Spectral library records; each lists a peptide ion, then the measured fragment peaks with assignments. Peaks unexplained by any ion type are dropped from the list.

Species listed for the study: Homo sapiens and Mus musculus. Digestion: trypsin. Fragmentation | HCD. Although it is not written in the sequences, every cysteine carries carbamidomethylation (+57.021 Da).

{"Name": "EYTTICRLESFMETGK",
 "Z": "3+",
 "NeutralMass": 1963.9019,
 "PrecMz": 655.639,
 "data": {"120.081": [61, "F immonium"],"129.102": [52, "y1-H2O"],"130.087": [35, "y1-NH3"],"136.076": [65, "Y immonium"],"147.113": [40, "y1"],"187.144": [16, "internal TI-CO"],"204.134": [29, "y2"],"215.140": [15, "internal TI"],"265.118": [97, "a2"],"275.103": [16, "b2-H2O"],"293.116": [16, "b2"],"305.182": [42, "y3"],"362.136": [11, "internal MET"],"376.152": [16, "b3-H2O"],"416.214": [15, "y4-H2O"],"434.228": [20, "y4"],"565.267": [19, "y5"],"679.316": [100, "y11++"],"735.858": [95, "y12++"],"786.383": [80, "y13++"],"799.359": [29, "y7"],"836.907": [85, "y14++"],"918.428": [12, "y15++"],"928.414": [14, "y8"]}}
Probability: 0.99

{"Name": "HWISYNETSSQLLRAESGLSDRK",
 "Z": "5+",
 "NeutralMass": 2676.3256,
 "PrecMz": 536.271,
 "data": {"110.071": [52, "H immonium"],"129.102": [34, "y1-H2O"],"130.086": [9, "y1-NH3"],"136.076": [100, "Y immonium"],"147.076": [7, "internal SS-CO"],"147.113": [20, "y1"],"161.092": [7, "internal TS-CO"],"171.076": [9, "internal TS-H2O"],"175.071": [8, "internal SS"],"189.087": [11, "internal TS"],"216.098": [9, "internal SQ"],"244.095": [7, "internal NE"],"296.151": [13, "a2"],"324.145": [30, "b2"],"381.714": [9, "y7++"],"419.219": [7, "b3-H2O"],"437.230": [19, "b3"],"505.274": [24, "y4"],"506.254": [30, "b4-H2O"],"524.259": [37, "b4"],"549.631": [15, "y15+++"],"559.798": [14, "y10++"],"616.341": [36, "y11++"],"669.318": [13, "b5-H2O"],"672.884": [40, "y12++"],"687.329": [12, "b5"],"728.407": [9, "y13-NH3++"],"728.906": [12, "y13-NH3++ isotope"],"736.910": [35, "y13++"],"762.402": [14, "y7"],"780.427": [32, "y14++"],"801.360": [11, "b6"],"815.433": [7, "y15-NH3++"],"823.950": [30, "y15++"],"874.476": [12, "y16++"],"930.423": [7, "b7"]}}
Probability: 0.99